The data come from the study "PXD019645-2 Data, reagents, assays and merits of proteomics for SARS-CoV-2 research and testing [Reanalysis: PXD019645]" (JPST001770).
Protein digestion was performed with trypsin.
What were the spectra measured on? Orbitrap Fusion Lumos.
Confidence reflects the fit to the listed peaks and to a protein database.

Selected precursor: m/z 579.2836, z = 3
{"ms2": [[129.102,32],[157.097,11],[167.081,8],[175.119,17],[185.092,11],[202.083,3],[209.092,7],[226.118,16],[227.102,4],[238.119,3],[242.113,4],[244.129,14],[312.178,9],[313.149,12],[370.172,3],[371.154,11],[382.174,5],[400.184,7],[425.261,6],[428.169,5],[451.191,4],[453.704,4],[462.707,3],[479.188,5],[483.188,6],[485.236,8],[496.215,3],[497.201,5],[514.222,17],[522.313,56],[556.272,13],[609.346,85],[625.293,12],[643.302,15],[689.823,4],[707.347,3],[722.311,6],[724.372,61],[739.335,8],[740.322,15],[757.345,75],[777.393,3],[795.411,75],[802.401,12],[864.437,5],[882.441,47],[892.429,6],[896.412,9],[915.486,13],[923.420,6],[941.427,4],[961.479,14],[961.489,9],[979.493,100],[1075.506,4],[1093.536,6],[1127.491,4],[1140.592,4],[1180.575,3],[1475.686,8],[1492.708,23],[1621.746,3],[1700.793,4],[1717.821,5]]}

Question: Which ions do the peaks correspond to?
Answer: 175.119 = y1 +R | 312.178 = y2 +H | 425.261 = y3 +L | 522.313 = y4 +P | 609.346 = y5 +S | 724.372 = y6 +D | 795.411 = y7 +A | 882.441 = y8 +S | 979.493 = y9 +P | 1093.536 = y10 +N | 1180.575 = y11 +S | 1492.708 = y15 | 244.129 = b2 +KD | 485.236 = b5 +PSG | 556.272 = b6 +A | 643.302 = b7 +S | 757.345 = b8 +N | 941.427 = b10 +PS | 1127.491 = b12 +AD | 707.347 = y6-NH3 | 777.393 = y7-H2O | 864.437 = y8-H2O | 961.489 = y9-H2O | 689.823 = y14-NH3++ | 1475.686 = y15-NH3 | 226.118 = b2-H2O | 227.102 = b2-NH3 | 625.293 = b7-H2O | 313.149 = b7-H2O++ | 739.335 = b8-H2O | 740.322 = b8-NH3 | 370.172 = b8-H2O++ | 923.420 = b10-H2O | 462.707 = b10-NH3++ | 157.097 = internal-PS-CO | 167.081 = internal-PS-H2O | 185.092 = internal-PS | 202.083 = internal-SN | 242.113 = internal-PSG | 371.154 = internal-PSAD | 400.184 = internal-PSGAS | 514.222 = internal-PSGASN

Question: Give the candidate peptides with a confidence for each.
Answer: KDPSGASNPSADSPLHR
Probability: 99%
Lower-ranked matches: none

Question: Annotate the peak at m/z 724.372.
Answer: At m/z 724.372: y6, corresponding to the last 6 residues (DSPLHR), charge 1+.

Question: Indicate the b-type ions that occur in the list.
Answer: b2, b5, b6, b7, b8, b10 and b12.